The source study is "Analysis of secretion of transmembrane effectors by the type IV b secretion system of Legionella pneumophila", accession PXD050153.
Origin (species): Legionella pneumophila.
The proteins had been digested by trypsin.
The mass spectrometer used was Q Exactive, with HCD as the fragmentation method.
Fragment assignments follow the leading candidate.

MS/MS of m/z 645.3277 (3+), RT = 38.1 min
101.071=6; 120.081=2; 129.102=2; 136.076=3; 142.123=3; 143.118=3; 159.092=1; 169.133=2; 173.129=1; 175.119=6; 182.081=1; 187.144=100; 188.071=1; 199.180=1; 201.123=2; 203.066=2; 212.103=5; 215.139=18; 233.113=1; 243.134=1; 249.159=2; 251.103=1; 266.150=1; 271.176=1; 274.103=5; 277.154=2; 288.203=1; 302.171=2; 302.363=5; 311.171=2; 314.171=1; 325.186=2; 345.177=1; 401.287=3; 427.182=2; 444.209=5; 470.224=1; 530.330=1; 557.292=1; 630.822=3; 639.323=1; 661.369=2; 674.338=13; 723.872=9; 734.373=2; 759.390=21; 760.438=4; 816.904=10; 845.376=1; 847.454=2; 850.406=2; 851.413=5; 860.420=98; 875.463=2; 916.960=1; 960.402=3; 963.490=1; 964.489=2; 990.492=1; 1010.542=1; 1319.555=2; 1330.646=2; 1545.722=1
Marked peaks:
ion	m/z
y1 +R	175.119
y2 +L	288.203
y3 +I	401.287
y4 +E	530.330
y5 +M	661.369
y6 +V	760.438
y7 +D	875.463
y8 +D	990.492
y11(2+) +GGR	630.822
y13(2+) +VS	723.872
y14(2+) +A	759.390
y15(2+) +D	816.904
y16(2+) +S	860.420
y17(2+) +I	916.960
b2 +TI	215.139
b3 +S	302.171
b7	674.338
y2-NH3	271.176
y12-NH3	1330.646
y16-H2O(2+)	851.413
b5-H2O	470.224
a2	187.144
p-H2O(3+)	639.323
internal IS-CO	173.129
internal IS	201.123
internal SD	203.066
internal EI	243.134
internal SDA	274.103
Candidate peptides:
1. TISDAVSGGRDDVMEILR, probability 99%
PTMs: none
Error: +2.0 ppm
Backbone bonds with an ion: 14 of 17
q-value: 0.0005
Neutral mass: 1932.961 Da
Stretches of unproven order: V6-S7, G8-R10